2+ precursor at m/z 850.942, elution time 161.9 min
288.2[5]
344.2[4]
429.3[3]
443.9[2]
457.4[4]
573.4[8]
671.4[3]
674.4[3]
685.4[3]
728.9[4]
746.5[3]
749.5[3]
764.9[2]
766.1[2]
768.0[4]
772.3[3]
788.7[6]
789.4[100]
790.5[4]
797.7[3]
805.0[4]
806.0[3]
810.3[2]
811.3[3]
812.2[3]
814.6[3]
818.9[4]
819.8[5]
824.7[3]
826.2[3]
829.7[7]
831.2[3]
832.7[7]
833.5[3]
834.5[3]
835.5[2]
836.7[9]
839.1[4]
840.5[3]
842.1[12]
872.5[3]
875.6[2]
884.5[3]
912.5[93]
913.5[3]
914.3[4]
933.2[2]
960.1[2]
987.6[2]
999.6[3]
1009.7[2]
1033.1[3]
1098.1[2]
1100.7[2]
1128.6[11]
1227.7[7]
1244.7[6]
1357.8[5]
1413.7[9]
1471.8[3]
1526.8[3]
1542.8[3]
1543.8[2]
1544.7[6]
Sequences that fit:
1. [TMT6plex]-NLGC[Carbamidomethyl]DPLEVGELR (very strong)
PTMs: a TMT 6/10/11-plex tag on the N-terminus and carbamidomethylation on C4
Formula: C69[13C]4H122N19[15N]O24S
Matched intensity: 66%
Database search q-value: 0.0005
Source protein: Peroxisomal ATPase PEX6 (Pex6, P54777)
Location: 280-292
Taxon: Rattus norvegicus
Observed mass: 1699.869 Da
Specificity: one end was not made by the enzyme
Stretches of unproven order: G3-C4, P6-L7, G10-E11
Fragment annotation: 288.2 -> y2 | 573.4 -> y5 | 912.5 -> y8 | 1244.7 -> y11 | 1357.8 -> y12 | 344.2 -> b1 | 457.4 -> b2 | 674.4 -> b4 | 789.4 -> b5 | 999.6 -> b7 | 1128.6 -> b8 | 1227.7 -> b9 | 1413.7 -> b11 | 1526.8 -> b12 | 685.4 -> y6-17 | 772.3 -> b5-17 | 429.3 -> a2 | 842.1 -> prec-18(2+) | 790.5 -> b5 M+1 | 913.5 -> y8 M+1

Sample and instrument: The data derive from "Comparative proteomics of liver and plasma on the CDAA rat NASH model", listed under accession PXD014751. Species: Rattus norvegicus. Experimental condition: strain: Han Wistar (RjHan:WI); time: 12 weeks on diet; diet: CDAA and CSAA animals mixed in one TMT plex. Digested with trypsin. Spectra were recorded on Orbitrap Fusion Lumos using CID fragmentation. Fragment tolerance: 0.5 m/z.